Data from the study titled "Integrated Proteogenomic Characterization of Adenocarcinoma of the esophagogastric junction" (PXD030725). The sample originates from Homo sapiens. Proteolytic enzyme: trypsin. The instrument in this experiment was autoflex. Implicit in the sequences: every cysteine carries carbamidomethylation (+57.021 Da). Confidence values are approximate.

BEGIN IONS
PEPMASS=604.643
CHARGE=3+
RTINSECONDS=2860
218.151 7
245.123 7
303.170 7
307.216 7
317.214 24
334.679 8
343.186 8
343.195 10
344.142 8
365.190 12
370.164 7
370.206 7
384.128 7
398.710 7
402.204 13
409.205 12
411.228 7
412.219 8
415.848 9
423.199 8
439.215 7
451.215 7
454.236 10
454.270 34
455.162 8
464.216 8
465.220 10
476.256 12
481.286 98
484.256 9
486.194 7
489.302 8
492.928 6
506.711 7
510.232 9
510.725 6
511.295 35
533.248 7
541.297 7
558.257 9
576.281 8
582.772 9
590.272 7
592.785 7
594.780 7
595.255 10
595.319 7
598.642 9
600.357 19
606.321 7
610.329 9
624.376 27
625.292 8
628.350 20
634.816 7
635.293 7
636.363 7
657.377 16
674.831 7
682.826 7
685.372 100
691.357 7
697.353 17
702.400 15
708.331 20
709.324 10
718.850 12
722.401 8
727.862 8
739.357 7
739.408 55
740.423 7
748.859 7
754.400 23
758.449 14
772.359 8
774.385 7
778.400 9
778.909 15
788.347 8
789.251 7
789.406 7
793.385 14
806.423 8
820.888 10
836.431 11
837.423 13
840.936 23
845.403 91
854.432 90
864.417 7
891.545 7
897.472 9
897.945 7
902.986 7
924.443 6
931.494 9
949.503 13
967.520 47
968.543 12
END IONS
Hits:
1) RPLNFGCLDDIGHGIK, probability 99%
Modifications: only the fixed ones
Monoisotopic mass: 1810.9148 Da
Matched intensity: 54%
Backbone bonds with an ion: 10 of 15
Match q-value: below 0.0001
From protein: ABI gene family member 3 (ABI3, Q9P2A4)
Organism: Homo sapiens
Order taken from the database: R1-N4, G14-K16
Peak labels: y3 at 317.214 | b6-NH3++ at 334.679 | b6++ at 343.195 | int(LDD) at 344.142 | int(IGHG) at 365.190 | y7++ at 370.206 | b7++ at 423.199 | y4 at 454.270 | b4 at 481.286 | y9++ at 484.256 | y5 at 511.295 | y11++ at 592.785 | b10++ at 594.780 | precursor-H2O+++ at 598.642 | a5 at 600.357 | y6 at 624.376 | b5 at 628.350 | a6 at 657.377 | b6 at 685.372 | b13-H2O++ at 739.357 | y7 at 739.408 | y8-H2O at 836.431 | y8-NH3 at 837.423 | b7 at 845.403 | y8 at 854.432 | y9-H2O at 949.503 | y9 at 967.520